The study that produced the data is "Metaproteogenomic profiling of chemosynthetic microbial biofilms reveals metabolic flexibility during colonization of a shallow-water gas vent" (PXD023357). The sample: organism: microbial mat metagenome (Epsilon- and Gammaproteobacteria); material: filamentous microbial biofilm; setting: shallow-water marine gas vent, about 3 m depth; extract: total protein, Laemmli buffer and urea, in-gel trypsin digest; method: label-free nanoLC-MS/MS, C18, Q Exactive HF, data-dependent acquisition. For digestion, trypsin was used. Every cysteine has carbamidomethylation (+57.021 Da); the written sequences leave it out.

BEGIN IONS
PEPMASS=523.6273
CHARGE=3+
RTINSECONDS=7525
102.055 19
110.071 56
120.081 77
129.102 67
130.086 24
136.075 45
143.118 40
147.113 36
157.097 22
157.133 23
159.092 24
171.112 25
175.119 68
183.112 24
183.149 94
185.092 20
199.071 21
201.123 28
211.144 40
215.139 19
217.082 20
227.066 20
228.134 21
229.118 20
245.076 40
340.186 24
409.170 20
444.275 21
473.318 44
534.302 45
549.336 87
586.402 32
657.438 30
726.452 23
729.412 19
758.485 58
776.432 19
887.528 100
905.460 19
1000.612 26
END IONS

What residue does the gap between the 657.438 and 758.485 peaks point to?
The observed gap, 101.047, agrees with the residue mass of threonine (T), 101.048.

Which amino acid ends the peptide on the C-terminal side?
That is arginine (R).

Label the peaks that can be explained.
y1 +R (175.12) | y4 +GLK (473.32) | y5 +L (586.40) | y6 +A (657.44) | y7 +T (758.49) | y8 +E (887.53) | y9 +I (1000.61) | y10(2+) +P (549.34) | b2 +ED (245.08) | b2-18 (227.07) | a1 (102.06) | a2 (217.08) | internal PIE (340.19)

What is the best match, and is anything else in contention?
EDLNPIETALGLKR
Posterior probability: 99%

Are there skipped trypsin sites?
Count: 1. Location: after K13.

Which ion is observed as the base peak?
The peak at m/z 887.528 is assigned to y8, which represents the last 8 residues (ETALGLKR), charge 1+.

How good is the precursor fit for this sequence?
That is an error of +2.0 ppm, since the calculated m/z is 523.6263.